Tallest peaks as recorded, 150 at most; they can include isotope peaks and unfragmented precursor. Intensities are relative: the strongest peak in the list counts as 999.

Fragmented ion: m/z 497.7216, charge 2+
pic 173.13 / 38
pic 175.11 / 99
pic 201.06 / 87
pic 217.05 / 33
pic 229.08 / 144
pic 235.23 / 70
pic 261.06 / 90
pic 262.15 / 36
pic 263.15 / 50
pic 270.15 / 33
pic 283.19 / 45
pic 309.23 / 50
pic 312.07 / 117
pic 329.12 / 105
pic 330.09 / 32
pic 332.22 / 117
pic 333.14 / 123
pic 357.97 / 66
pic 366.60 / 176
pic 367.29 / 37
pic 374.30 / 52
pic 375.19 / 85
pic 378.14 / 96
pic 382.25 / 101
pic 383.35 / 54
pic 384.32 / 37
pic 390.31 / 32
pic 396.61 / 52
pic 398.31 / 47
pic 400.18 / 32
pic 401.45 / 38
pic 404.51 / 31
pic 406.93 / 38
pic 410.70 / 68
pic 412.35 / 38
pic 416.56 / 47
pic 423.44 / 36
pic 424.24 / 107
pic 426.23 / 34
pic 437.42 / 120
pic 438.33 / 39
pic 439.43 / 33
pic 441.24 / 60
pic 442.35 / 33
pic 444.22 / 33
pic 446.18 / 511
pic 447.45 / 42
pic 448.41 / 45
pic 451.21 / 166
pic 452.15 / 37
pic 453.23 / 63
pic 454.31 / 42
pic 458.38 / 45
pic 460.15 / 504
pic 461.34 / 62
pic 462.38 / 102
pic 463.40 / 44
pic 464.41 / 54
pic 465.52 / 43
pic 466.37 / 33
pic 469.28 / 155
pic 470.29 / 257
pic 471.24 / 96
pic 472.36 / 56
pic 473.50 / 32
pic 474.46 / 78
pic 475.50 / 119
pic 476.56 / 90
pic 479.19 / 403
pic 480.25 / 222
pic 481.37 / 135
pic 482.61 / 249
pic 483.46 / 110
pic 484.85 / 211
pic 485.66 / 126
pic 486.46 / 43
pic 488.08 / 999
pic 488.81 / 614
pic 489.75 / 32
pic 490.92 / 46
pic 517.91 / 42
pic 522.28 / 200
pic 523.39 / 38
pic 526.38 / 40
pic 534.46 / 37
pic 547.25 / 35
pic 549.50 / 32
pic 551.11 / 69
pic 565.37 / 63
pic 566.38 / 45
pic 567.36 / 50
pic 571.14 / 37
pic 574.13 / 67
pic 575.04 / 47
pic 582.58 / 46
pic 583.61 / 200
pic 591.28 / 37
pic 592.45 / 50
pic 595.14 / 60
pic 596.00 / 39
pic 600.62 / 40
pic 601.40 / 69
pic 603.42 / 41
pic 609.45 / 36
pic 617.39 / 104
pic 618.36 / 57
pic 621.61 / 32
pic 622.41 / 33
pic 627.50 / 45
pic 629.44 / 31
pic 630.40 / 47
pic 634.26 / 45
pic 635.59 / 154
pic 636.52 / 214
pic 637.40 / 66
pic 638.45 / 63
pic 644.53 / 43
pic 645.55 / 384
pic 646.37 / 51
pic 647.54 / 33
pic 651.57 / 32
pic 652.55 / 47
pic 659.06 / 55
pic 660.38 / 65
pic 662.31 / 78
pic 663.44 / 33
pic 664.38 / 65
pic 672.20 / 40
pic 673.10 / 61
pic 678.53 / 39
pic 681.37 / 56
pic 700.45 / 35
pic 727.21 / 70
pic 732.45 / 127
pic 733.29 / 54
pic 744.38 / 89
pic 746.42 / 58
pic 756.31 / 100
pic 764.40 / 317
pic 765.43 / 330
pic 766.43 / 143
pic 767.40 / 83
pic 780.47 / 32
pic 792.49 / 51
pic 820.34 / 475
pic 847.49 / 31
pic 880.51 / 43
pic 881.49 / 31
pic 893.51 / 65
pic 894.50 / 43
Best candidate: FDDFHASR
Posterior probability: 99%
PTMs: none | Theoretical neutral mass: 993.4304 Da | Precursor mass error: -1.8 ppm | Matched intensity: 16% | Backbone bonds with an ion: 6 of 7 | Protein match: Uncharacterized protein, UPF0371 family (SAMN02745229_00002, A0A1M5PIV7) | Residues: 39-46 | Species: Butyrivibrio fibrisolvens | Neutral mass: 993.429 Da | Peptide ends: one end was not made by the enzyme | Residues the ladder does not order: A6-S7
Labelled peaks:
- 175.11: y1+
- 263.15: b2+
- 333.14: y3+
- 378.14: b3+
- 424.24: y7++
- 470.29: y4+
- 471.24: y4+ iso1
- 488.81: precursor-H2O++
- 617.39: y5+
- 662.31: b5+
- 663.44: b5+ iso1
- 732.45: y6+
- 820.34: b7+

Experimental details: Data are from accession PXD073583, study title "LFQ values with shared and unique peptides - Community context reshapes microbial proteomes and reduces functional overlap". The sample: medium: YCFA medium. For digestion, trypsin was used. Tandem mass spectra were obtained by CID. Fragment m/z values are accurate only to about 0.5.